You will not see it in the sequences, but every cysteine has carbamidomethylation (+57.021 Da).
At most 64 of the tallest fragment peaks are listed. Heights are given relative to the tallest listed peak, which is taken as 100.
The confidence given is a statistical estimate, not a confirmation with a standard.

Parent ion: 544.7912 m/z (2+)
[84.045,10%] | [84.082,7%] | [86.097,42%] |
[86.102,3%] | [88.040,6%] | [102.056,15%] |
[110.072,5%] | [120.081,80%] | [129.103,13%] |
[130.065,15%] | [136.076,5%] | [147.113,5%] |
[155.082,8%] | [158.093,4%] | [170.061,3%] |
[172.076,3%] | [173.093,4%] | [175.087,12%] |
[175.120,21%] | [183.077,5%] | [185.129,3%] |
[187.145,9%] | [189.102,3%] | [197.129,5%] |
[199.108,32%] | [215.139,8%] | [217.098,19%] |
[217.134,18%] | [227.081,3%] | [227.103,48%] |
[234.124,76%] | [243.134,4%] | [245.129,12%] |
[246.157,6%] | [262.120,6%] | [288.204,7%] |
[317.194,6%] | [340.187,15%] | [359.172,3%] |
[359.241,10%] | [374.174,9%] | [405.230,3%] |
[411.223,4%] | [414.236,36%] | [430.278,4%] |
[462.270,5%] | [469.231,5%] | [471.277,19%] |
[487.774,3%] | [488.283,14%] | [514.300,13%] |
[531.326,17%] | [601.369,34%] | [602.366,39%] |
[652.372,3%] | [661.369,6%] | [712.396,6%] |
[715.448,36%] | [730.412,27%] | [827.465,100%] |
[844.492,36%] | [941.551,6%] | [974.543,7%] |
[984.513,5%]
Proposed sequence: NFPELEIAR - 99%
PTMs: none; Formula: C49H77N13O15; Error: +1.5 ppm; Matched intensity: 66%; Bonds covered: 8 of 8; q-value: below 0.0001; Source protein: Thymidylate synthase (FUG_LOCUS257824, A0A4E9DYF5); Taxon: Gibberella zeae; Observed mass: 1087.568 Da; Stretches of unproven order: none
Fragment matches:
  827.465 y7
  120.081 imm(F)
  234.124 a2
  227.103 internal-PE
  86.097 imm(L/I)
  414.236 y7++
  601.369 y5
  199.108 internal-PE-CO
  730.412 y6
  175.120 y1
  217.134 internal-FP-CO
  102.056 imm(E)
  340.187 internal-PEL
  488.283 y4
  245.129 internal-FP
  359.241 y3
  84.045 imm(E-H2O)
  374.174 internal-FPE
  215.139 internal-EL-CO
  974.543 y8
  262.120 b2
  712.396 y6-H2O
  246.157 y2
  469.231 internal-PELE
  243.134 internal-EL
  158.093 y1-NH3
  487.774 y8++
  405.230 y7-H2O++
  185.129 internal-IA
  359.172 b3

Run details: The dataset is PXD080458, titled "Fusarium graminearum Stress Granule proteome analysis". The origin of the sample is Fusarium graminearum. Recorded for this sample: extract: stress granule-enriched fraction. The digesting enzyme was trypsin. Data were collected on Q Exactive.